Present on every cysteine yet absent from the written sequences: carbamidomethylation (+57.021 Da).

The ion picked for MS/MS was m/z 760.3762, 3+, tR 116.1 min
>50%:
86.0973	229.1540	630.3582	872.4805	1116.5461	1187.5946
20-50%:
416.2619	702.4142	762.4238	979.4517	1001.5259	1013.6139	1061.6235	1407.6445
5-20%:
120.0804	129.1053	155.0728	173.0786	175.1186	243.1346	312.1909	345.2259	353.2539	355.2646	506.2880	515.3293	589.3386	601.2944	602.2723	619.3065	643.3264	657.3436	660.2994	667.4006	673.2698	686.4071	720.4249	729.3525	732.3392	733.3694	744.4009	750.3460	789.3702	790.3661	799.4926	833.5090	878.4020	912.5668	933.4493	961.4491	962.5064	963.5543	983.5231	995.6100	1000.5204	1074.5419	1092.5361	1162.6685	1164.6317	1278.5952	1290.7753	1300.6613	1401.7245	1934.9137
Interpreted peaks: {"175.1186": "y1 +R", "345.2259": "y3 +AV", "416.2619": "y4 +A", "515.3293": "y5 +V", "630.3582": "y6 +D", "872.4805": "y8 +LE", "1001.5259": "y9 +E", "1116.5461": "y10 +D", "1187.5946": "y11 +A", "1300.6613": "y12 +L", "1401.7245": "y13 +T", "619.3065": "b6", "750.3460": "b7 +M", "878.4020": "b8 +Q", "979.4517": "b9 +T", "1092.5361": "b10 +L", "1278.5952": "b12 +AD", "1407.6445": "b13 +E", "1934.9137": "b18", "983.5231": "y9-H2O", "601.2944": "b6-H2O", "732.3392": "b7-H2O", "961.4491": "b9-H2O", "1074.5419": "b10-H2O", "243.1346": "internal EL", "86.0973": "imm(L/I)", "120.0804": "imm(F)"}
Call: FATEGLMQTLADELEDVAAVR
Certainty: 0.99
Calculated mass: 2278.1151 Da
Intensity explained: 55%
Cleavages seen: 13 of 20
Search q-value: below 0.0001
Observed mass: 2278.107 Da

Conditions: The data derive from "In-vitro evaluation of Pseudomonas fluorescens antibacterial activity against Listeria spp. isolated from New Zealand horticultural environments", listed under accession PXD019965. Species sampled: Pseudomonas fluorescens. Experimental condition: material: cells; medium: BHI broth; time: 24 h growth; extract: whole-cell lysate, tryptic digest. The protease used was trypsin. Run on TripleTOF 6600.